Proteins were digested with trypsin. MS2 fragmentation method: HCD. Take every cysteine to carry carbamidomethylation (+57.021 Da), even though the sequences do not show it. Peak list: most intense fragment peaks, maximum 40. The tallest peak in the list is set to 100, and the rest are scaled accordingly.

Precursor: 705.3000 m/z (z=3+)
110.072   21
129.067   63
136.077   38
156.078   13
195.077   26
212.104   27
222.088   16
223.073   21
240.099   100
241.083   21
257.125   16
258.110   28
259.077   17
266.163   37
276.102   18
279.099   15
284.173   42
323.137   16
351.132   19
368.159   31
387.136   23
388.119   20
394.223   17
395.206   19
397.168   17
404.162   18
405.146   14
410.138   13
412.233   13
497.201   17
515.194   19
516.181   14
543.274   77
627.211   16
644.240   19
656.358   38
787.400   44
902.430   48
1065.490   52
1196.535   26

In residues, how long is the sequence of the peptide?
16 residues in total.

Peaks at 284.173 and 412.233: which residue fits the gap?
The interval measures 128.060 and matches glutamine (Q), residue mass 128.059.

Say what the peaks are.
284.173 is y2 | 412.233 is y3 | 543.274 is y4 | 656.358 is y5 | 787.400 is y6 | 902.430 is y7 | 1065.490 is y8 | 1196.535 is y9 | 258.110 is b2 | 266.163 is y2-H2O | 394.223 is y3-H2O | 395.206 is y3-NH3 | 240.099 is b2-H2O | 241.083 is b2-NH3 | 368.159 is b3-H2O | 497.201 is b4-H2O | 644.240 is b5-H2O | 257.125 is internal-QQ | 276.102 is internal-M[+15.9949]Q | 279.099 is internal-YD | 387.136 is internal-QEM[+15.9949]-H2O | 397.168 is internal-MQH | 404.162 is internal-M[+15.9949]QQ | 405.146 is internal-QEM[+15.9949] | 410.138 is internal-MYD | 110.072 is immonium H | 136.077 is immonium Y

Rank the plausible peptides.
{"EQQEM[+15.9949]QQMYDMIMQHK": "98%"}

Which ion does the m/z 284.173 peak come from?
The peak at m/z 284.173 belongs to y2, i.e. the last 2 residues (HK), charge 1+.

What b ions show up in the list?
b2.